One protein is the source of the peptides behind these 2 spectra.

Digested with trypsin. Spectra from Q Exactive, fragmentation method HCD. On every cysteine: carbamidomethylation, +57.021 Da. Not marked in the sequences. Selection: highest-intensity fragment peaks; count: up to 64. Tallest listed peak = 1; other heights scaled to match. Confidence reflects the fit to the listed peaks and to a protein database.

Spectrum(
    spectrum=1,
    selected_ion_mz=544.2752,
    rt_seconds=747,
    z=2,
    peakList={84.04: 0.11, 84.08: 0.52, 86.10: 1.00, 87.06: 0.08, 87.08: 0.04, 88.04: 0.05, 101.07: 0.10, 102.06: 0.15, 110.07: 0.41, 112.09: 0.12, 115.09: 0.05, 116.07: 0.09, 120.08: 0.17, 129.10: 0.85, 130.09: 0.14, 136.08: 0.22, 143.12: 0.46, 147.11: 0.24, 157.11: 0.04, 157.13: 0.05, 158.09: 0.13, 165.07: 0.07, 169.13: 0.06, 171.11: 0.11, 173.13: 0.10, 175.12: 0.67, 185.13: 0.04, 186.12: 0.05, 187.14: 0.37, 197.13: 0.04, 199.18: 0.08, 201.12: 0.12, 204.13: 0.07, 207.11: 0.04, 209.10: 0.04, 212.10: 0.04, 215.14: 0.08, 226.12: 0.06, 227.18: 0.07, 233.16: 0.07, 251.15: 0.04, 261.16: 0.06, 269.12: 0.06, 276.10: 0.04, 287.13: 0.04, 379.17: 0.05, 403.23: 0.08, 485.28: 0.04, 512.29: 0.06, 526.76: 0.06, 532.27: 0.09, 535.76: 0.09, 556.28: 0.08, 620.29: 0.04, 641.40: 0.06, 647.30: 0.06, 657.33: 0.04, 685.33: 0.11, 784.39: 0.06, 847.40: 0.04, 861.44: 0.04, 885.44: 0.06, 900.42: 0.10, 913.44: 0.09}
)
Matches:
1. GINRDQ[Deamidated]VER [almost certain, 99%]
Peak annotations:
* 175.12 = y(1) +R
* 403.23 = y(3) +VE
* 532.27 = y(4) +Q[Deamidated]
* 647.30 = y(5) +D
* 171.11 = b(2) +GI
* 556.28 = b(5) +NRD
* 685.33 = b(6) +Q[Deamidated]
* 784.39 = b(7) +V
* 913.44 = b(8) +E
* 157.11 = y(1)-H2O
* 158.09 = y(1)-NH3
* 287.13 = y(2)-NH3
* 900.42 = y(7)-NH3
* 143.12 = a(2)
* 657.33 = a(6)
* 885.44 = a(8)
* 535.76 = parent-NH3 2+
* 84.04 = immonium E-H2O
* 86.10 = immonium L/I
* 87.06 = immonium N
* 88.04 = immonium D
* 102.06 = immonium E
* 112.09 = immonium R-NH3

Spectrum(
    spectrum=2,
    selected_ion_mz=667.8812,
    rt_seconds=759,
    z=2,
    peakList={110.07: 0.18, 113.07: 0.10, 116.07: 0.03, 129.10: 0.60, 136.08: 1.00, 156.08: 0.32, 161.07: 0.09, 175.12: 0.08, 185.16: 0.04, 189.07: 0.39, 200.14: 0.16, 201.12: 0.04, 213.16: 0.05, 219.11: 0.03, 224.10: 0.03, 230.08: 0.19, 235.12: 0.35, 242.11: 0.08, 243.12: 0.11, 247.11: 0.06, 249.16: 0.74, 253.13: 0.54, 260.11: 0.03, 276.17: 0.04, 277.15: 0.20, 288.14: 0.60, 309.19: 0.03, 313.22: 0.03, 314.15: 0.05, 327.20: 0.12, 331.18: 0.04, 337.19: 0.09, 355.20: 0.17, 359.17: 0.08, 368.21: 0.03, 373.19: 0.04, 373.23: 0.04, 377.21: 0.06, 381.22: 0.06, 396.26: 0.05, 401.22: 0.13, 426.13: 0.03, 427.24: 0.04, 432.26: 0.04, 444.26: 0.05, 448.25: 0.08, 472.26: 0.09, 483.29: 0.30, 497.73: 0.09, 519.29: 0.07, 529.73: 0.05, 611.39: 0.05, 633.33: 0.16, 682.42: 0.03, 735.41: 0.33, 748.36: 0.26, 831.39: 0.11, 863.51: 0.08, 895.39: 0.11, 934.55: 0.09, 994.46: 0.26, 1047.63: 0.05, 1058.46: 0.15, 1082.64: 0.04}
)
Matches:
1. GMVLAKPGSIKPH [almost certain, 99%]
Peak annotations:
* 156.08 = y(1) +H
* 253.13 = y(2) +P
* 381.22 = y(3) +K
* 735.41 = y(7)
* 368.21 = y(7) 2+
* 863.51 = y(8) +K
* 432.26 = y(8) 2+
* 934.55 = y(9) +A
* 1047.63 = y(10) +L
* 189.07 = b(2) +GM
* 288.14 = b(3) +V
* 401.22 = b(4) +L
* 472.26 = b(5) +A
* 1082.64 = b(11)
* 235.12 = y(2)-H2O
* 161.07 = a(2)
* 373.23 = a(4)
* 444.26 = a(5)
* 224.10 = PGS-H2O internal
* 242.11 = PGS internal
* 313.22 = LAK internal
* 355.20 = PGSI internal
* 483.29 = PGSIK internal
* 110.07 = immonium H

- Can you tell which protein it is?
  Elongation factor Tu (tufA, F4LRF2, Tepidanaerobacter acetatoxydans).

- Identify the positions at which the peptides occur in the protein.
  GINRDQVER (287-295), GMVLAKPGSIKPH (296-308).

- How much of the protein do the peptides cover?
  They cover 22 of 401 residues (5%).